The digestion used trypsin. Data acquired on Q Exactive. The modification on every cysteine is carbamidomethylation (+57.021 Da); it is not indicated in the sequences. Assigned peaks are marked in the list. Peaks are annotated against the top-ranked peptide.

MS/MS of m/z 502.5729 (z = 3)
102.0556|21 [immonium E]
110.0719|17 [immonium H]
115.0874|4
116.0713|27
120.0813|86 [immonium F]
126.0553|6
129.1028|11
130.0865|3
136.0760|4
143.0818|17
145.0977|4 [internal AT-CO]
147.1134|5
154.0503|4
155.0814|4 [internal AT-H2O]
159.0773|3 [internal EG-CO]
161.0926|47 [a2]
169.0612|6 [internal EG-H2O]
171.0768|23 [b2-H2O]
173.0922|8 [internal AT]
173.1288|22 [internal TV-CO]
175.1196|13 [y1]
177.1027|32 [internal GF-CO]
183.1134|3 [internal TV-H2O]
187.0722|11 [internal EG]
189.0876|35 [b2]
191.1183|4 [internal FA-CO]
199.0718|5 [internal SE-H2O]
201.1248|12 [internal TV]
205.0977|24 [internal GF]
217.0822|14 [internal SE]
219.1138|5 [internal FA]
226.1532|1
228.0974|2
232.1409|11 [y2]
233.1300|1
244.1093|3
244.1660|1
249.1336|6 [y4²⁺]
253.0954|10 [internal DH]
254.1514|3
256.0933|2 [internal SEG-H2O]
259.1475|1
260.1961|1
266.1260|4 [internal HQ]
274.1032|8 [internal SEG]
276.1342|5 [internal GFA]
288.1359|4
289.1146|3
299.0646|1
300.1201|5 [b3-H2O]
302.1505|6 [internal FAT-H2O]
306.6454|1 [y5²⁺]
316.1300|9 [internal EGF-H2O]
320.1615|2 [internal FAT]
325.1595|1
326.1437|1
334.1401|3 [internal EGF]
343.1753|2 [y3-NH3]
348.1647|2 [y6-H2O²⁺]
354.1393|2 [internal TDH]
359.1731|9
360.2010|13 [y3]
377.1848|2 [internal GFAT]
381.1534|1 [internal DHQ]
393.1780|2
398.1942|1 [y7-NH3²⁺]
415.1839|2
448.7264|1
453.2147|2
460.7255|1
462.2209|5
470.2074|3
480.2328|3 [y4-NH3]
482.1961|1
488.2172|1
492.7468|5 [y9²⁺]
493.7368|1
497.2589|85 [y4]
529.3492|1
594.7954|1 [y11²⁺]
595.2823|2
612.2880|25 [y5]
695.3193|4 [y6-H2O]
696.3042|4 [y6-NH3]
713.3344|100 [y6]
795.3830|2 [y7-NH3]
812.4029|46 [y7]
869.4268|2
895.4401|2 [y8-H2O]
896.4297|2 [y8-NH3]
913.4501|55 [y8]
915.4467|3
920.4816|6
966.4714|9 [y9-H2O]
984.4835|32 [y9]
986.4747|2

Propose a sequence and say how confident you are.
TSEGFATVTDHQGR
Match confidence: 99%

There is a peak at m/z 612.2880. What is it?
m/z 612.2880 corresponds to y5, i.e. the last 5 residues (DHQGR), charge 1+.

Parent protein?
Fe/B12 periplasmic-binding domain-containing protein (HMPREF9195_00869, A0AA87TGX8, Treponema medium), residues 30 to 43.

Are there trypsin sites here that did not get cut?
There are none.